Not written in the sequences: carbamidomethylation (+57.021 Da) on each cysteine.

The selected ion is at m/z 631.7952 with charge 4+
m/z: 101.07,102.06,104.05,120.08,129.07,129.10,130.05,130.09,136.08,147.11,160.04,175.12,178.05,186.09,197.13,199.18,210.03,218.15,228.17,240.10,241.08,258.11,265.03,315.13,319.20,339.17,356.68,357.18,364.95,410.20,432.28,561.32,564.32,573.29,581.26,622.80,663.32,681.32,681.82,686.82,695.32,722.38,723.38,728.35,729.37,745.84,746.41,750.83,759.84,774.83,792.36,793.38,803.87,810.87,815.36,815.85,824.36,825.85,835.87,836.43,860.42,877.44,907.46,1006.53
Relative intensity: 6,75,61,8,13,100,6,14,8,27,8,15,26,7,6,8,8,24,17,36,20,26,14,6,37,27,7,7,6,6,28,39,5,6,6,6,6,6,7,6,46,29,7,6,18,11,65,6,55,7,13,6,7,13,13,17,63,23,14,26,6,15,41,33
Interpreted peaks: 102.06 (imm E) | 104.05 (imm M) | 129.10 (y1-H2O) | 130.09 (y1-NH3) | 147.11 (y1) | 186.09 (internal-NA) | 218.15 (y2) | 228.17 (b2) | 315.13 (internal-NAE) | 319.20 (y3) | 432.28 (y4) | 561.32 (y5) | 573.29 (b9²⁺) | 695.32 (b11²⁺) | 729.37 (y7-NH3) | 746.41 (y7) | 750.83 (b12-H2O²⁺) | 759.84 (b12²⁺) | 815.36 (b13-H2O²⁺) | 815.85 (b13-NH3²⁺) | 824.36 (b13²⁺) | 860.42 (y8-NH3) | 877.44 (y8)
Candidates, best first:
- VKEM(ox)NERLEDEEEMNAELTAK (99%)
Formula: C102H170N28O42S2
Error: +1.9 ppm
Intensity explained: 58%
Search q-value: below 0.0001
Precursor neutral mass: 2523.152 Da
Residues the ladder does not order: V1-K2, E3-E9, D10-E11, N15-A16

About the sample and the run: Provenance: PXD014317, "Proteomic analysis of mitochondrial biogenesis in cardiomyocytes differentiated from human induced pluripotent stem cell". The study covers Homo sapiens and Mus musculus. The sample: material: iPSC-derived cardiomyocytes; time: day 39 of differentiation; extract: mitochondria-enriched protein extract. The digesting enzyme was trypsin. Spectra from Q Exactive.